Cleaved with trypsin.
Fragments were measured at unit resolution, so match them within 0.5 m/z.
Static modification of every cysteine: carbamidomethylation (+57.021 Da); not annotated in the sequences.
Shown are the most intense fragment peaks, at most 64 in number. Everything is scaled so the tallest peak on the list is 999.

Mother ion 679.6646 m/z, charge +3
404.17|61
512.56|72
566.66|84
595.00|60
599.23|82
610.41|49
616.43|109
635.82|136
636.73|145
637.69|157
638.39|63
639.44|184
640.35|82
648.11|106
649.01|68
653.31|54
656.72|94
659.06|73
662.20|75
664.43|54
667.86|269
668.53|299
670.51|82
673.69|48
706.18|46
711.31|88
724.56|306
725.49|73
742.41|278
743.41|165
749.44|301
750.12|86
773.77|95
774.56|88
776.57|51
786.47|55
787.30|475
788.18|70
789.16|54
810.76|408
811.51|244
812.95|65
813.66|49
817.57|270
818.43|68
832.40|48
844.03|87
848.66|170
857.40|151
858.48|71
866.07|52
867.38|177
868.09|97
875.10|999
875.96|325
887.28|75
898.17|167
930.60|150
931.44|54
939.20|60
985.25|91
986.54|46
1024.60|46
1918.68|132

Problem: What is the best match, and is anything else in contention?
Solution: CQDSVSEVFKDPLQWAK (very high, 99%)

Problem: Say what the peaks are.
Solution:
875.10  y15²⁺
724.56  y12²⁺
742.41  y6
817.57  b14²⁺ or y14²⁺
639.44  b11-H2O²⁺
743.41  y6 M+1
857.40  y7
616.43  y10²⁺
648.11  b11²⁺
773.77  y13²⁺
566.66  y9²⁺
887.28  b8-H2O
858.48  y7 M+1
939.20  y16²⁺
866.07  y15-H2O²⁺
673.69  prec-H2O³⁺